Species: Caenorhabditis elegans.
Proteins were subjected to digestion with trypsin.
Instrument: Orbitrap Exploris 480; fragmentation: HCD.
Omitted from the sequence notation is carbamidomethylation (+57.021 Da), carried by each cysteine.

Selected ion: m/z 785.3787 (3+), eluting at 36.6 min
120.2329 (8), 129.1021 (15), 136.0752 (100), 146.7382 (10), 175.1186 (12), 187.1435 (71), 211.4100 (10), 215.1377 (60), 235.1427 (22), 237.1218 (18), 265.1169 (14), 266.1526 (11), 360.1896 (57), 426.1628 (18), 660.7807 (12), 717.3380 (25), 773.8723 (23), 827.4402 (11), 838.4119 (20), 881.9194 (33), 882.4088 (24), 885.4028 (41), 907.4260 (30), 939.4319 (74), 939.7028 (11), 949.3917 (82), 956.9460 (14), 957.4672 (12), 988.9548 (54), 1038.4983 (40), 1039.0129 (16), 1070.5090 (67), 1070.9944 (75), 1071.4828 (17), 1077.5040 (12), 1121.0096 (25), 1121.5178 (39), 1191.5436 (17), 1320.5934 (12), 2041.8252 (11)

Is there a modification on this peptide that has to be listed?
Yes, this peptide carries oxidation on M15.

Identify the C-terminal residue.
Arginine, written R.

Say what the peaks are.
136.0752 → imm(Y)
949.3917 → y8+
939.4319 → y16++
187.1435 → a2+
1070.5090 → y18++
215.1377 → b2+
360.1896 → b3-H2O+
988.9548 → y17++
885.4028 → y8-CH4SO+
1038.4983 → b18-NH3++
1121.5178 → y19++ M+1
881.9194 → y15++
907.4260 → y16-CH4SO++
1121.0096 → y19++
717.3380 → y12++
773.8723 → y13++
838.4119 → y14++
237.1218 → TY-CO internal
1191.5436 → y10+
265.1169 → TY internal
1077.5040 → y9+
175.1186 → y1+
1320.5934 → y11+

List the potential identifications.
ITYVDSELLENKPGM(ox)EEQSR - confident, 99%